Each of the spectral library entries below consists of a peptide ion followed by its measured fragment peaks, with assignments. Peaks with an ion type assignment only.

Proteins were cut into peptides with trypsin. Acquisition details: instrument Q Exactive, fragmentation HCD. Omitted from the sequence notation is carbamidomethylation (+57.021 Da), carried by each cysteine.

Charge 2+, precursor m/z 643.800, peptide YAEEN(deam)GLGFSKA
102.055 [0.072] immonium E
120.081 [0.130] immonium F
136.076 [1.000] immonium Y
143.118 [0.045] internal GL-CO
171.113 [0.045] internal GL
201.087 [0.106] internal AE
201.123 [0.045] y2-NH3
207.113 [0.776] a2
216.134 [0.129] internal SK
218.150 [0.080] y2
235.108 [0.498] b2
241.082 [0.072] internal EE-H2O
259.091 [0.063] internal EE
305.181 [0.119] y3
364.149 [0.083] b3
452.249 [0.049] y4
462.233 [0.044] y9^2+
509.274 [0.142] y5
679.376 [0.144] y7
794.406 [0.221] y8
905.439 [0.066] y9-H2O
923.446 [0.138] y9
1034.475 [0.052] y10-H2O
1052.493 [0.133] y10
1123.524 [0.077] y11
Confidence: almost certain, 99%

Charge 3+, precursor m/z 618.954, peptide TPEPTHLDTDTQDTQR
158.093 [0.078] y1-NH3
171.113 [0.508] a2
175.119 [0.759] y1
199.108 [1.000] b2
217.082 [0.085] internal DT
223.155 [0.126] internal HL-CO
227.102 [0.534] internal PE
244.092 [0.063] internal QD
251.150 [0.151] internal HL
303.177 [0.084] y2
336.169 [0.122] internal PTH
404.226 [0.545] y3
449.247 [0.091] internal PTHL
519.252 [0.390] y4
564.278 [0.107] internal PTHLD
647.310 [0.405] y5
665.298 [0.101] y11^2+
748.360 [0.356] y6
764.359 [0.290] y13^2+
863.387 [0.248] y7
964.432 [0.313] y8
1079.461 [0.434] y9
1192.534 [0.162] y10
Confidence: almost certain, 99%

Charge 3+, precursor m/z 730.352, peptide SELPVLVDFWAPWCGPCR
159.091 [0.521] immonium W
169.133 [0.159] internal PV-CO
175.118 [0.189] y1
183.148 [0.073] internal LP-CO
185.164 [0.102] internal VL-CO
189.086 [0.221] a2
197.128 [0.164] internal PV
211.143 [0.066] internal LP
213.159 [0.126] internal VL
217.081 [0.527] b2
256.145 [0.089] internal PW-CO
284.137 [0.133] internal PW
310.211 [0.224] internal LPV
330.163 [0.110] b3
334.154 [0.053] internal FW
409.280 [0.102] internal PVLV
432.203 [0.055] y3
449.180 [0.058] internal DFW
466.695 [0.293] y7^2+
489.221 [0.257] y4
502.213 [0.056] y8^2+
524.304 [0.188] internal PVLVD
526.288 [0.065] b5
639.368 [0.055] b6
649.252 [0.303] y5
671.371 [0.058] internal PVLVDF
835.326 [0.162] y6
932.382 [1.000] y7
1189.500 [0.082] y9
Confidence: almost certain, 99%

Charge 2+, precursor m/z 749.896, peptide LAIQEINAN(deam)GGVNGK
129.102 [0.640] y1-H2O
130.086 [0.201] y1-NH3
147.113 [0.380] y1
157.133 [0.714] a2
185.129 [1.000] b2
204.134 [0.287] y2
230.113 [0.167] internal QE-CO
240.098 [0.141] internal QE-H2O
242.150 [0.723] internal IQ
258.107 [0.390] internal QE
298.213 [0.231] b3
301.149 [0.153] y3-NH3
313.187 [0.136] internal AIQ
318.178 [0.368] y3
371.193 [0.406] internal IQE
442.229 [0.199] internal AIQE
474.267 [0.122] y5
531.289 [0.599] y6
555.315 [0.251] b5
592.288 [0.182] y12-H2O^2+
646.315 [0.718] y7
717.353 [0.443] y8
814.375 [0.229] y9-NH3
831.393 [0.871] y9
944.478 [0.598] y10
1055.505 [0.132] y11-H2O
1073.522 [0.589] y11
1201.575 [0.214] y12
Confidence: almost certain, 99%